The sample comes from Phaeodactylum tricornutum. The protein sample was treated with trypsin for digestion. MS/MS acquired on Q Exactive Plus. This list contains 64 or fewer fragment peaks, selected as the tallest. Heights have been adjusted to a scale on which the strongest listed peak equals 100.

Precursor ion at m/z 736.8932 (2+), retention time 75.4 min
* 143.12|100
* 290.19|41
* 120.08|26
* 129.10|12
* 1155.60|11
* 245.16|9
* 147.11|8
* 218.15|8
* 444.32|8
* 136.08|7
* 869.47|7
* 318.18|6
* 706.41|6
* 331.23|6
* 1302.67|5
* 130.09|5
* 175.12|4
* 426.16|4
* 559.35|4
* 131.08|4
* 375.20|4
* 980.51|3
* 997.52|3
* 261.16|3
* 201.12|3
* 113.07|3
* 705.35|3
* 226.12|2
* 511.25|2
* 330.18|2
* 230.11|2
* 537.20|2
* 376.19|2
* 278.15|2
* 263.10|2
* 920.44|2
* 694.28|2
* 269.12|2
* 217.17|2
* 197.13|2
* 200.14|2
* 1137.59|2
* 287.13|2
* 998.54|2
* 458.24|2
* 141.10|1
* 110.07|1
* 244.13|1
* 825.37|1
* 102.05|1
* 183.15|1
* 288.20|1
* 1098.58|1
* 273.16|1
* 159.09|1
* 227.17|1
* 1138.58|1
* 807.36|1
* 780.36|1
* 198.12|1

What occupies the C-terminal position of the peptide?
K (lysine).

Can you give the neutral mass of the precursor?
Result 1471.772 Da; calc: (m/z − 1.00728) × 2.

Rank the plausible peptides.
(+57.02)-LFGTQYFDLLAK (confidence 0.85); alternatively other (confidence 0.15)

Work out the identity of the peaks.
* 143.12 = a1
* 290.19 = a2
* 120.08 = immonium F
* 129.10 = y1-H2O
* 1155.60 = y10
* 147.11 = y1
* 218.15 = y2
* 444.32 = y4
* 136.08 = immonium Y
* 869.47 = y7
* 318.18 = b2
* 706.41 = y6
* 331.23 = y3
* 1302.67 = y11
* 130.09 = y1-NH3
* 426.16 = int. YFD
* 559.35 = y5
* 375.20 = b3
* 980.51 = y8-NH3
* 997.52 = y8
* 201.12 = y2-NH3
* 230.11 = int. TQ
* 376.19 = int. FDL
* 263.10 = int. FD
* 269.12 = int. GTQ-H2O
* 200.14 = y2-H2O
* 1137.59 = y10-H2O
* 287.13 = int. GTQ
* 458.24 = b4-H2O
* 1098.58 = y9
* 227.17 = int. LL
* 1138.58 = y10-NH3

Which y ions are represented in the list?
y1, y2, y3, y4, y5, y6, y7, y8, y9, y10 and y11.

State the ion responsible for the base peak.
The ion a1 gives the peak at m/z 143.12; it corresponds to the first residue (L), charge 1+, minus CO.